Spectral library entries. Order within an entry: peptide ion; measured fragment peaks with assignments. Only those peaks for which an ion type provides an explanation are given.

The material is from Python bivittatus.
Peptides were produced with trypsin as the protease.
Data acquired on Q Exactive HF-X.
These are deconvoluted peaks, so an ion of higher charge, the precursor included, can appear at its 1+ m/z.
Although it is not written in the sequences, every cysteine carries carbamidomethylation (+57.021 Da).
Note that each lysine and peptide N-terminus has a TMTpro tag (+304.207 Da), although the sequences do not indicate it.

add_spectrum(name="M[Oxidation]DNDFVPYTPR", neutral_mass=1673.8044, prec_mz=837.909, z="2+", msms={120.081: (13, "immonium F"), 175.119: (21, "y1"), 255.145: (31, "y2-NH3"), 272.172: (27, "y2"), 305.214: (40, "cleaved tag"), 356.194: (20, "y3-NH3"), 362.171: (10, "DFV internal"), 503.278: (19, "b2-CH4SO"), 616.311: (18, "y5-NH3"), 633.336: (60, "y5"), 732.349: (44, "b4-CH4SO"), 732.404: (7, "y6"), 796.346: (16, "b4"), 879.415: (25, "b5-CH4SO"), 879.473: (100, "y7"), 943.415: (15, "b5"), 978.485: (44, "b6-CH4SO"), 1042.484: (20, "b6"), 1108.542: (63, "y9"), 1223.566: (20, "y10"), 1674.812: (49, "prec")})
Conf.: 0.99

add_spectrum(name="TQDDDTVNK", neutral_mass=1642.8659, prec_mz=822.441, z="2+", msms={305.214: (8, "cleaved tag"), 378.267: (2, "a1"), 406.262: (7, "b1"), 451.320: (11, "y1"), 534.321: (3, "b2"), 548.337: (2, "y2-NH3"), 565.363: (14, "y2"), 649.348: (10, "b3"), 664.431: (5, "y3"), 764.374: (9, "b4"), 765.479: (12, "y4"), 813.435: (6, "prec-H2O++"), 879.401: (15, "b5"), 880.506: (8, "y5"), 962.438: (1, "b6-H2O"), 980.449: (8, "b6"), 995.532: (7, "y6"), 1051.524: (2, "a7"), 1061.510: (3, "b7-H2O"), 1079.517: (9, "b7"), 1110.561: (4, "y7"), 1193.557: (10, "b8"), 1221.593: (1, "y8-NH3"), 1238.618: (3, "y8"), 1643.871: (100, "prec")})
Conf.: 0.99

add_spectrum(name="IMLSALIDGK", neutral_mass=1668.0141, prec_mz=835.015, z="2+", msms={201.123: (4, "LS internal"), 305.215: (43, "cleaved tag"), 390.304: (22, "a1"), 418.299: (54, "b1"), 451.320: (38, "y1"), 508.342: (54, "y2"), 521.348: (4, "a2"), 549.339: (30, "b2"), 623.369: (26, "y3"), 662.424: (23, "b3"), 736.453: (20, "y4"), 749.455: (19, "b4"), 802.482: (10, "b5-H2O"), 820.493: (24, "b5"), 849.536: (12, "y5"), 920.572: (10, "y6"), 933.577: (31, "b6"), 1007.607: (16, "y7"), 1046.661: (13, "b7"), 1120.688: (6, "y8"), 1161.687: (25, "b8"), 1251.731: (14, "y9"), 1669.022: (100, "prec")})
Conf.: 0.99